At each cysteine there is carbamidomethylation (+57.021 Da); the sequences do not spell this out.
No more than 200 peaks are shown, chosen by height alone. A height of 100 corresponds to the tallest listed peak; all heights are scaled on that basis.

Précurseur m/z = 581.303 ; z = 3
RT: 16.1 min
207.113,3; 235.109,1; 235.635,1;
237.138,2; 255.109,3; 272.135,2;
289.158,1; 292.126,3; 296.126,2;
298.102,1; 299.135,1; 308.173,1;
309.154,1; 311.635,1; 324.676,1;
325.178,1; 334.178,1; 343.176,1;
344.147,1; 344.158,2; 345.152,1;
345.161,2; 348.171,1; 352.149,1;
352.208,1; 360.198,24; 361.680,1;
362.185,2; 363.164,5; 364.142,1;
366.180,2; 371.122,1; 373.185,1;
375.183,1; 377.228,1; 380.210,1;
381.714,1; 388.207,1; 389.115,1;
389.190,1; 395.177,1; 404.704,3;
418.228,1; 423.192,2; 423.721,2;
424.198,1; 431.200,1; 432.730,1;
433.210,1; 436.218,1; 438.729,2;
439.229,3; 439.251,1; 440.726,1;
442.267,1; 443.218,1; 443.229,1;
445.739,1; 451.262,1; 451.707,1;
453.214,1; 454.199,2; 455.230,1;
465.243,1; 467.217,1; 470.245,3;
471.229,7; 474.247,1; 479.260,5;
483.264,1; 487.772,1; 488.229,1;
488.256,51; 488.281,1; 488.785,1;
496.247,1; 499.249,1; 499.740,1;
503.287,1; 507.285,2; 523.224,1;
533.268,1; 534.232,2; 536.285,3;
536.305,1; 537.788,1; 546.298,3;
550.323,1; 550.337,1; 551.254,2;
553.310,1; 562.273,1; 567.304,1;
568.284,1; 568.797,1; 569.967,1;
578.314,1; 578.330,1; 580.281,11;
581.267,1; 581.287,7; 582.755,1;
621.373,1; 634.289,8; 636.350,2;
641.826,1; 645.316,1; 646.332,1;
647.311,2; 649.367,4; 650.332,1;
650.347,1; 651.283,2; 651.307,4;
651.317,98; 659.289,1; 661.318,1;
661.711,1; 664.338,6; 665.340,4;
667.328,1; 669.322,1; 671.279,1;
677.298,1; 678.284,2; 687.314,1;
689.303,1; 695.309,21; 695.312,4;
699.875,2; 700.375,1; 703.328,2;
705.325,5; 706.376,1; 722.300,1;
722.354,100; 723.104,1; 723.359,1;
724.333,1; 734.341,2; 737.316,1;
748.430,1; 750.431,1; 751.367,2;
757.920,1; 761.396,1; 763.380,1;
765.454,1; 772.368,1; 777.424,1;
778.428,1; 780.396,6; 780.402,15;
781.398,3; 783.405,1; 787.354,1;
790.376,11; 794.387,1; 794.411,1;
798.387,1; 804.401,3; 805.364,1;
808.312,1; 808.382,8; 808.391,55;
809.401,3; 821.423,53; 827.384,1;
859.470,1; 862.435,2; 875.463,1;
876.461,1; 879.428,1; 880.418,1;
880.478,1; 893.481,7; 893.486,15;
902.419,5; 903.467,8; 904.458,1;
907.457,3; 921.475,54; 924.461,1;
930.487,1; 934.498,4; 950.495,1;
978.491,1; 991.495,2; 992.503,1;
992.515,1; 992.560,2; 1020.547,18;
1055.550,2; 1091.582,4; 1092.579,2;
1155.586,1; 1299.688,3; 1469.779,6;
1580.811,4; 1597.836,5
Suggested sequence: GSQAVHDLIVAYQANR
Posterior probability: 0.99
Next best: none close
Molecular formula: C75H120N24O24 | Theoretical neutral mass: 1740.8907 Da | Share of listed intensity explained: 70% | Taxon: Akkermansia muciniphila | Order taken from the database: G1-S2, H6-D7, N15-R16
Ion assignments: 289.158 -> y2, 360.198 -> y3, 488.256 -> y4, 651.317 -> y5, 722.354 -> y6, 361.680 -> y6^2+, 821.423 -> y7, 934.498 -> y8, 1299.688 -> y11, 650.347 -> y11^2+, 699.875 -> y12^2+, 1469.779 -> y13, 1597.836 -> y14, 344.158 -> b4, 443.229 -> b5, 695.312 -> b7, 808.391 -> b8, 404.704 -> b8^2+, 921.475 -> b9, 1020.547 -> b10, 1091.582 -> b11, 546.298 -> b11^2+, 272.135 -> y2-17, 343.176 -> y3-17, 470.245 -> y4-18, 471.229 -> y4-17, 634.289 -> y5-17, 705.325 -> y6-17, 804.401 -> y7-17, 641.826 -> y11-17^2+, 1580.811 -> y14-17, 255.109 -> b3-18, 562.273 -> b6-18, 677.298 -> b7-18, 678.284 -> b7-17, 790.376 -> b8-18, 903.467 -> b9-18, 904.458 -> b9-17, 537.788 -> b11-17^2+, 780.396 -> a8, 893.481 -> a9, 207.113 -> AY-28 internal, 235.109 -> AY internal, 292.126 -> YQ internal, 308.173 -> AVH internal, 363.164 -> AYQ internal, 465.243 -> VHDL internal, 479.260 -> HDLI internal, 700.375 -> y12^2+ iso1, 723.359 -> y6 iso1, 781.398 -> a8 iso1, 809.401 -> b8 iso1, 1092.579 -> b11 iso1

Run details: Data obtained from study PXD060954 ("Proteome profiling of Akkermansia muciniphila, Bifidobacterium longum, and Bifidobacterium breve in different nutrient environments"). Origin (species): Akkermansia muciniphila ATCC BAA-835. Recorded for this sample: strain: ATCC BAA-835; treatment: monoculture; medium: BHI base medium; material: cell pellet; time: 24 h. The protease here was trypsin. Acquisition instrument: timsTOF Pro.